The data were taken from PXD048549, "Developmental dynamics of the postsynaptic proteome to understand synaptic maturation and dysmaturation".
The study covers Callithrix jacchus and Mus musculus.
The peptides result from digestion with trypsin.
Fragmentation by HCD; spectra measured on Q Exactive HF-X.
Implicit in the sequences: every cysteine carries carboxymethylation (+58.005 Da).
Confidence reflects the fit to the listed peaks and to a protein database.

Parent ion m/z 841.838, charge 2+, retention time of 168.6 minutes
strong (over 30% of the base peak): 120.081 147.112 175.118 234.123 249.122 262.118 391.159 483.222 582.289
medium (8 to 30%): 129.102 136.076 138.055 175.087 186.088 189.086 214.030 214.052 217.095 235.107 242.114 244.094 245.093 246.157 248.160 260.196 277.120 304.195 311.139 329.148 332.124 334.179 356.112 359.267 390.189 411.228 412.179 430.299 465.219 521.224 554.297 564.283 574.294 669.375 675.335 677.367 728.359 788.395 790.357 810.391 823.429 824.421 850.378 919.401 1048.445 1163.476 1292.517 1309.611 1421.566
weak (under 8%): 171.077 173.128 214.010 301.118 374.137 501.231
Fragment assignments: y1 +K 147.112, y2 +T 248.160, y3 +Y 411.228, y4 +Y 574.294, y5 +T 675.335, y6 +D 790.357, y7 +E 919.401, y8 +E 1048.445, y9 +D 1163.476, y10 +E 1292.517, y11 +E 1421.566, b2 +NF 262.118, b3 +E 391.159, y1-H2O 129.102, b2-NH3 245.093, b3-NH3 374.137, a2 234.123, internal FE-CO 249.122, internal FE 277.120, immonium F 120.081, immonium Y 136.076
Top hit: NFEEDEEDTYYTK
Confidence in the match: 99%
Mods: none
Matched intensity: 47%
Cleavages seen: 11 of 12
Termini: one end was not made by the enzyme
Residues the ladder does not order: N1-F2